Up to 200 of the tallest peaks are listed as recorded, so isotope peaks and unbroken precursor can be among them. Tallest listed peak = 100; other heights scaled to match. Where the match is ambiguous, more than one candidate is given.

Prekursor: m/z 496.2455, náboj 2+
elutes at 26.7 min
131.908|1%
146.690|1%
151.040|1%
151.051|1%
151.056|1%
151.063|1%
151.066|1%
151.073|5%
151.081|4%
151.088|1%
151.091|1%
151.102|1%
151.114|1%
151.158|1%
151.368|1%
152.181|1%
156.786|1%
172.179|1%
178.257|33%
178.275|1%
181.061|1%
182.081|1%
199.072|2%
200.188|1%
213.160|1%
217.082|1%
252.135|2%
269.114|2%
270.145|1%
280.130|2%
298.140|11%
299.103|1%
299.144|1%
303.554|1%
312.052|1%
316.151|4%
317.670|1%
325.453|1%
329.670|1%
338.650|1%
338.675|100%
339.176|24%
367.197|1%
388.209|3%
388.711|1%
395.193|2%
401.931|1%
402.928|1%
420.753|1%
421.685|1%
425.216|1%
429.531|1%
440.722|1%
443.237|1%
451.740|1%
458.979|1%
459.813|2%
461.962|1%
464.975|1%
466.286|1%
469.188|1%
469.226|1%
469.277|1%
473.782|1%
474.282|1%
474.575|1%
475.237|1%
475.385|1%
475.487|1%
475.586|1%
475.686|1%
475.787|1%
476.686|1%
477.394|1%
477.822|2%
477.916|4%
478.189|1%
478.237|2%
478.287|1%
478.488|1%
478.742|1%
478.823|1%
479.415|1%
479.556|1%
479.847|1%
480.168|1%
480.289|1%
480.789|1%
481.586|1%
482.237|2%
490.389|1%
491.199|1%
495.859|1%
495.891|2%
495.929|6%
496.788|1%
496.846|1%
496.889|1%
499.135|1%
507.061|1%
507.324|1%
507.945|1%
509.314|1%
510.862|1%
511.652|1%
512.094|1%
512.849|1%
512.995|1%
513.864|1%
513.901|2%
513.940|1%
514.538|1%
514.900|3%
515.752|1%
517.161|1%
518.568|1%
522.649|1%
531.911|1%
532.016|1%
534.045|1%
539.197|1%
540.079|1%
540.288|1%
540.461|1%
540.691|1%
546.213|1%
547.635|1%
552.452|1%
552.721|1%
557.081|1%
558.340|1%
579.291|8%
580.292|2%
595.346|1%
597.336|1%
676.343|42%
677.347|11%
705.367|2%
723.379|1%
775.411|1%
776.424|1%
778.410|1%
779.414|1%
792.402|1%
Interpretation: ESVPPGRSY [near certain]
PTMs: none
Explained intensity: 65%
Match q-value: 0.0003
Measured neutral mass: 990.476 Da
Residues whose order the peaks leave open: E1-S2
Peaks accounted for:
ion	m/z
y1	182.08
b2-H2O	199.07
b2	217.08
internal-PPG	252.14
y2	269.11
b3-H2O	298.14
b3-H2O isotope	299.14
b3	316.15
y6-H2O++	329.67
y6++	338.68
y6++ isotope	339.18
y7++	388.21
y7++ isotope	388.71
b4-H2O	395.19
y3	425.22
y4	482.24
y5	579.29
y5 isotope	580.29
y6	676.34
y6 isotope	677.35
b7-H2O	705.37
b7	723.38
y7	775.41
b8-H2O	792.40

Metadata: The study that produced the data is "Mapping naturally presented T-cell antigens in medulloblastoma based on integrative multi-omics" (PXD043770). Source organism: Homo sapiens. Immunopeptidomics atlas of medulloblastoma: HLA class I and class II peptides were immunoprecipitated from tumors of patients and sequenced by LC-MS/MS to find tumor-associated antigens, compared against a benign immunopeptidome database and integrated with transcriptomic and epigenetic data. Each tumor gives HLA class I and, for some, class II eluates, often with repeated injections. Sample details: material: brain tumor tissue; clinical group: medulloblastoma; extract: HLA class I immunoprecipitation (W6/32). The peptides were not produced by a protease digestion step. The mass spectrometer used was Orbitrap Fusion Lumos, with CID as the fragmentation method.